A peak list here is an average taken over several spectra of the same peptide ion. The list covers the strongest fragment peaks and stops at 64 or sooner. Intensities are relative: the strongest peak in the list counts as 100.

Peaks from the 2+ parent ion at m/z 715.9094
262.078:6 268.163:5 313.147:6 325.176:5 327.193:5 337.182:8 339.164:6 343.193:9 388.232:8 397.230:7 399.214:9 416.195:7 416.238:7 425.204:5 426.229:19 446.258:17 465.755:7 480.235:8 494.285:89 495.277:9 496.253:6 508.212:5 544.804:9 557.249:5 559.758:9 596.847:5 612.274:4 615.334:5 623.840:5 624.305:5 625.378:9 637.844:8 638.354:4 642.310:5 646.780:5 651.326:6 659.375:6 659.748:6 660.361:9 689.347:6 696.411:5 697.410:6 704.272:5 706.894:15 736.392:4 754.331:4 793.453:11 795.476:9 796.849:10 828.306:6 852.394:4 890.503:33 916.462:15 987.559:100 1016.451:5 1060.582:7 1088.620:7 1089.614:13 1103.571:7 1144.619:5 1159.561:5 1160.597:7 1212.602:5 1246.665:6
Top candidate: LASATPPPAHILSR
Estimated probability: 99%
Modifications: none; Chemical formula: C64H107N19O18; Calculated mass: 1429.8041 Da; Bond coverage: 8 of 13; Order not shown by the fragments: S3-A4, H10-R14
Assignments: 325.176 [b4-H2O], 343.193 [b4], 388.232 [y7-H2O++], 397.230 [y7++], 426.229 [b5-H2O], 494.285 [y9++], 544.804 [y10++], 615.334 [y12-NH3++], 623.840 [y12++], 625.378 [y5], 638.354 [b7], 659.375 [y13++], 696.411 [y6], 706.894 [prec-H2O++], 793.453 [y7], 890.503 [y8], 987.559 [y9], 1088.620 [y10], 1246.665 [y12]

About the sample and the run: The sample was prepared from Zea mays. Dissociation method: CID.